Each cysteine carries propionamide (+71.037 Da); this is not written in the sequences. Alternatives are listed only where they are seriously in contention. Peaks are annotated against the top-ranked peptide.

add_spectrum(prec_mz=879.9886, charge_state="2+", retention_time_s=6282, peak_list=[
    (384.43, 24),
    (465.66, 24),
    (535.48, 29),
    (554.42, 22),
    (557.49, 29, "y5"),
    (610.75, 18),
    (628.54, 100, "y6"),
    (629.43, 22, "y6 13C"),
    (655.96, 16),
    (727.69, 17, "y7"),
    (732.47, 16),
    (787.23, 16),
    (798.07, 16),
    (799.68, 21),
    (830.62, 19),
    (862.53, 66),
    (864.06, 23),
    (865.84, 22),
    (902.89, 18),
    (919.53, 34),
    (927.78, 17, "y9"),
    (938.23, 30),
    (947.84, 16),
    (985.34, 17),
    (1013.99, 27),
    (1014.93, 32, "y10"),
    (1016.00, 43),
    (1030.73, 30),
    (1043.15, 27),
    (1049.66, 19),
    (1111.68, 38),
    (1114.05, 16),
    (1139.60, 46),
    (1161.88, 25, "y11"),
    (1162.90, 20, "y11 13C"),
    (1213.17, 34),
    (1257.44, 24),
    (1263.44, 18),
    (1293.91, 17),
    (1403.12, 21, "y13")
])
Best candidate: LTAAQLFSEAVAPAIEK
Certainty: confident, 98%
Modifications: none | Bond coverage: 7 of 16 | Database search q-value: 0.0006 | Protein's organism: Homo sapiens | Precursor neutral mass: 1757.963 Da | Specificity: one end was not made by the enzyme | Order taken from the database: L1-A4, Q5-L6, E9-A10, P13-K17

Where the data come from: Sample organism: Homo sapiens. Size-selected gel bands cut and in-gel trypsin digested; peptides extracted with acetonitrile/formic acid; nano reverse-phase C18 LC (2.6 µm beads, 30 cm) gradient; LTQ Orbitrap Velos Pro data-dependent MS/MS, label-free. Recorded for this sample: material: neurons. Protein digestion was performed with trypsin. Instrument used: LTQ Orbitrap Velos. Fragmentation used: CID. MS2 resolution: low (0.5 m/z tolerance).